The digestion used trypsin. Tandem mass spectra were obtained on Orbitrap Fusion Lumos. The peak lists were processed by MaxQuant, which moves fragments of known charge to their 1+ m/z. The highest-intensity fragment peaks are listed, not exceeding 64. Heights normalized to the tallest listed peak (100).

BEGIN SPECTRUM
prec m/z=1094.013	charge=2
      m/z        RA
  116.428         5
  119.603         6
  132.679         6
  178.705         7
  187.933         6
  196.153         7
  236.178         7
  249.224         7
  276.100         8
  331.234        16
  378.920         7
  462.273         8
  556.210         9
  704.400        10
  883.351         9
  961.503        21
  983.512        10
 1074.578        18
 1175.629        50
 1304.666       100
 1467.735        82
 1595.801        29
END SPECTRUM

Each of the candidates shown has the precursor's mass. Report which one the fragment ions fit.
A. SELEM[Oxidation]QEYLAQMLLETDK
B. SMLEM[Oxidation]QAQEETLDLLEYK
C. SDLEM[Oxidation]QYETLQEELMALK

Answer: C, SDLEM[Oxidation]QYETLQEELMALK.

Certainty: confident
Interpreted peaks:
  276.100 int M[Oxidation]Q
  331.234 y3
  462.273 y4
  704.400 y6
  883.351 b7
  961.503 y8
  1074.578 y9
  1175.629 y10
  1304.666 y11
  1467.735 y12
  1595.801 y13